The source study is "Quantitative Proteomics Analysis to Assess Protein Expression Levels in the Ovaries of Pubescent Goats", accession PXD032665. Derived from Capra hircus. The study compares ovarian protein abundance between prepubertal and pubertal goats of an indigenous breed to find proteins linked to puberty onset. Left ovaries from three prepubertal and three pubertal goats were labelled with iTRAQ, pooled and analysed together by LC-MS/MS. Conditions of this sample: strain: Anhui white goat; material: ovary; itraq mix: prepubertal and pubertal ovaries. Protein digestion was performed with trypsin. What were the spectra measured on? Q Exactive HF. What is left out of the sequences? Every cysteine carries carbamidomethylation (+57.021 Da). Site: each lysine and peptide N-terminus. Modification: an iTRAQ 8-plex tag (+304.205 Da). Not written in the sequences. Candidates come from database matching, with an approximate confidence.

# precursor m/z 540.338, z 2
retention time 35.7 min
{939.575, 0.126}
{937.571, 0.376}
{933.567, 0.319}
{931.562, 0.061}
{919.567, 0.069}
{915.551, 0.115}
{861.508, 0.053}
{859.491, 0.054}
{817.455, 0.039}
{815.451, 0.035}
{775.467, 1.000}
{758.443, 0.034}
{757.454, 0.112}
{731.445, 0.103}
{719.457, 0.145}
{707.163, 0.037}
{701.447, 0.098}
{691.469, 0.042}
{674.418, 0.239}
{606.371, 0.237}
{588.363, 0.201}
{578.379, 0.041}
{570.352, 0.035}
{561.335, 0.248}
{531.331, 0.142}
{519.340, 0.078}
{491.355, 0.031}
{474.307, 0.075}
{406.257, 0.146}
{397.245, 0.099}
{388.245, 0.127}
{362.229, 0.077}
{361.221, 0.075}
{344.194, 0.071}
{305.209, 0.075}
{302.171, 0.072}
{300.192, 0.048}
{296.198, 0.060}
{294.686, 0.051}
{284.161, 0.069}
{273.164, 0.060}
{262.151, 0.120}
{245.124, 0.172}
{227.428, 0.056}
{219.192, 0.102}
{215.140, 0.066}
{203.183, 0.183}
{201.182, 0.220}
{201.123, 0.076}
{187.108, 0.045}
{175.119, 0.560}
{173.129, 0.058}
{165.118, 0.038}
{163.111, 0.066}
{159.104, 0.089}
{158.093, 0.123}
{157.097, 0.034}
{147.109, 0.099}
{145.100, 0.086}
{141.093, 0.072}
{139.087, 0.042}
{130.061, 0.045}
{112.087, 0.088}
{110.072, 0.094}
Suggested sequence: TLSLVSR - very strong, 99%
Formula: C40[13C]7H86N13[15N]O14 | Explained intensity: 39% | Cleavages seen: 6 of 6 | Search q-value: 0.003
Annotation: 112.087 = Imm-R-NH3, 158.093 = y1-NH3, 175.119 = y1, 245.124 = y2-NH3, 262.151 = y2, 300.192 = SLV internal, 344.194 = y3-NH3, 361.221 = y3, 406.257 = b1, 474.307 = y4, 491.355 = a2, 519.340 = b2, 531.331 = precursor-H2O 2+, 561.335 = y5, 578.379 = a3, 588.363 = b3-H2O, 606.371 = b3, 674.418 = y6, 691.469 = a4, 701.447 = b4-H2O, 719.457 = b4